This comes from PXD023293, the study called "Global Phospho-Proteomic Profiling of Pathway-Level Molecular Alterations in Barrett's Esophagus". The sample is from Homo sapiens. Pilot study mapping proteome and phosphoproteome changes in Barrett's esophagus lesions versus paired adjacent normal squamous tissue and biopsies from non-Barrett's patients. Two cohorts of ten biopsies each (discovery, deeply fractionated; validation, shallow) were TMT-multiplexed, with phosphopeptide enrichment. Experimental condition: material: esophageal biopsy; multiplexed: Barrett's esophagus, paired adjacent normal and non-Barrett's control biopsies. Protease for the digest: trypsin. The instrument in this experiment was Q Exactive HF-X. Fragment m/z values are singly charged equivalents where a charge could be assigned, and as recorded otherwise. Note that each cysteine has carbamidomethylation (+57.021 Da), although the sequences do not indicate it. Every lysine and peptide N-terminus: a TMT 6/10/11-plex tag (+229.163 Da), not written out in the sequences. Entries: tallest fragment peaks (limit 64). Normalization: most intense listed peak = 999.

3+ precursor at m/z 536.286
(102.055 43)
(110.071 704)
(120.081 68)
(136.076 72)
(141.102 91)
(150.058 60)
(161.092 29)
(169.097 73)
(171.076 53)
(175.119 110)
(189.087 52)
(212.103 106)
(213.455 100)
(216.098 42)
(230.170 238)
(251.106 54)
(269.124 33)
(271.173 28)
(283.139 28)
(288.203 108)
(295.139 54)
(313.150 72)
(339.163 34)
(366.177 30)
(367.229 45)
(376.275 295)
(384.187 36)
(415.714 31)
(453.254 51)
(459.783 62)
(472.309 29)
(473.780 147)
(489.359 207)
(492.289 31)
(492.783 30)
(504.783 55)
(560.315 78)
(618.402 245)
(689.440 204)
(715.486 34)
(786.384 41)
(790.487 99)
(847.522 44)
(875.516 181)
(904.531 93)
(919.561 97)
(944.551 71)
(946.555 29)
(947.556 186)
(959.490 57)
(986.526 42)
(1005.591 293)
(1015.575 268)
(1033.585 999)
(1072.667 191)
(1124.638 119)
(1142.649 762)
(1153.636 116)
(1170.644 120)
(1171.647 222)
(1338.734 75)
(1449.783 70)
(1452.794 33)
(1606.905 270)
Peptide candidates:
1) KGACASHVSTM (confidence 0.99)
Mods: only the fixed ones | Molecular formula: C61[13C]8H117N17[15N]2O20S2 | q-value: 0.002 | Protein match: Drebrin-like protein (DBNL, Q9UJU6) | Residues: 94-104 | Neutral mass: 1605.836 Da | Peptide ends: one end was not made by the enzyme
Peak identities:
(102.055 43) <?>
(110.071 704) <imm. H>
(120.081 68) <?>
(136.076 72) <?>
(141.102 91) <?>
(150.058 60) <y1>
(161.092 29) <?>
(169.097 73) <?>
(171.076 53) <?>
(175.119 110) <?>
(189.087 52) <?>
(212.103 106) <?>
(213.455 100) <?>
(216.098 42) <?>
(230.170 238) <intact tag>
(251.106 54) <y2>
(269.124 33) <?>
(271.173 28) <?>
(283.139 28) <?>
(288.203 108) <?>
(295.139 54) <?>
(313.150 72) <?>
(339.163 34) <?>
(366.177 30) <?>
(367.229 45) <?>
(376.275 295) <?>
(384.187 36) <?>
(415.714 31) <?>
(453.254 51) <?>
(459.783 62) <?>
(472.309 29) <?>
(473.780 147) <b5 2+>
(489.359 207) <?>
(492.289 31) <?>
(492.783 30) <?>
(504.783 55) <?>
(560.315 78) <?>
(618.402 245) <?>
(689.440 204) <?>
(715.486 34) <b3>
(786.384 41) <?>
(790.487 99) <?>
(847.522 44) <a4>
(875.516 181) <b4>
(904.531 93) <?>
(919.561 97) <?>
(944.551 71) <?>
(946.555 29) <b5>
(947.556 186) <?>
(959.490 57) <?>
(986.526 42) <?>
(1005.591 293) <a6>
(1015.575 268) <b6-H2O>
(1033.585 999) <b6>
(1072.667 191) <?>
(1124.638 119) <?>
(1142.649 762) <a7>
(1153.636 116) <?>
(1170.644 120) <b7>
(1171.647 222) <?>
(1338.734 75) <b9-H2O>
(1449.783 70) <?>
(1452.794 33) <?>
(1606.905 270) <?>